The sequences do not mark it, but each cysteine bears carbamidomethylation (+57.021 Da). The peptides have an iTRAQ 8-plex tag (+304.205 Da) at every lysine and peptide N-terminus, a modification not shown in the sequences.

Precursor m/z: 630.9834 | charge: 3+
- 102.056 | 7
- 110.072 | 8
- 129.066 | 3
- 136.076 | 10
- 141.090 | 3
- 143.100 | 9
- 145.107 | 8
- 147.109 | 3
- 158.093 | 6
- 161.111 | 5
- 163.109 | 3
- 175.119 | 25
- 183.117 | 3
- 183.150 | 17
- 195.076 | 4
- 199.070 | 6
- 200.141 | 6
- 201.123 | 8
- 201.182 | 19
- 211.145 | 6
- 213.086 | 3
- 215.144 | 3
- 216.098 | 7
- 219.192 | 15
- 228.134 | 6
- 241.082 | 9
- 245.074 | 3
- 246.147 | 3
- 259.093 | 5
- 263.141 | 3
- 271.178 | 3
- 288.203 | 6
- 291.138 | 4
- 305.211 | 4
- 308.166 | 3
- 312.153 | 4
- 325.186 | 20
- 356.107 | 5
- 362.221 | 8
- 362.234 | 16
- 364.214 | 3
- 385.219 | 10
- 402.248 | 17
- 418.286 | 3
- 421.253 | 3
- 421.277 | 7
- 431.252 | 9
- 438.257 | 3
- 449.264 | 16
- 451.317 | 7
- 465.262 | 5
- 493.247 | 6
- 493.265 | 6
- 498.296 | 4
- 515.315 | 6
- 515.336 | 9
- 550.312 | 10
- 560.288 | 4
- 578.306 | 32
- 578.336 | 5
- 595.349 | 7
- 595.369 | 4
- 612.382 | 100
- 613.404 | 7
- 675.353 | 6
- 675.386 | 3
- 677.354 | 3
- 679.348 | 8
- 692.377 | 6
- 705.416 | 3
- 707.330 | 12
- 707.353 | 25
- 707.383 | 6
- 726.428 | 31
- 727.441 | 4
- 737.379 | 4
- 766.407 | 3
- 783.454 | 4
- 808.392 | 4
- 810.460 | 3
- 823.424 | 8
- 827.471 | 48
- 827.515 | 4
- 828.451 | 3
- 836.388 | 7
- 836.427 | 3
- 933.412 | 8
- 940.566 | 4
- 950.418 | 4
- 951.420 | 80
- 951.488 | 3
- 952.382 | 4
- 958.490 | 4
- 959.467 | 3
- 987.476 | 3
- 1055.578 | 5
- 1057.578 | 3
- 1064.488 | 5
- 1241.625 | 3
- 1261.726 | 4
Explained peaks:
| m/z | ion |
|---|---|
| 175.119 | y1 |
| 288.203 | y2 |
| 402.248 | y3 |
| 515.336 | y4 |
| 612.382 | y5 |
| 726.428 | y6 |
| 827.471 | y7 |
| 940.566 | y8 |
| 1055.578 | y9 |
| 362.234 | b1 |
| 449.264 | b2 |
| 578.306 | b3 |
| 707.353 | b4 |
| 836.388 | b5 |
| 951.420 | b6 |
| 1064.488 | b7 |
| 158.093 | y1-NH3 |
| 271.178 | y2-NH3 |
| 385.219 | y3-NH3 |
| 498.296 | y4-NH3 |
| 595.349 | y5-NH3 |
| 810.460 | y7-NH3 |
| 431.252 | b2-H2O |
| 560.288 | b3-H2O |
| 933.412 | b6-H2O |
| 421.277 | a2 |
| 550.312 | a3 |
| 183.150 | int. PI-CO |
| 200.141 | int. IN-CO |
| 211.145 | int. PI |
| 216.098 | int. TN |
| 228.134 | int. IN |
| 241.082 | int. EE-H2O |
| 259.093 | int. EE |
| 325.186 | int. NPI |
| 102.056 | imm(E) |
| 305.211 | cleaved tag |
Top candidate: GSEEEDITNPINLR, 99%
Modifications: only the fixed ones
Chemical formula: C72[13C]7H131N22[15N]O30
Precursor error: -18.7 ppm
Bond coverage: 13 of 13
Precursor neutral mass: 1889.928 Da
Order not fixed by the main ion series: none

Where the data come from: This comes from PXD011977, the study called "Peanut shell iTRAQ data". Organism of origin: Arachis hypogaea. Sample conditions: run type: fraction series; material: shell; extract: high-pH reversed-phase peptide fraction; itraq channels: mixed treatment conditions. The protease here was trypsin. Acquisition was done on TripleTOF 5600.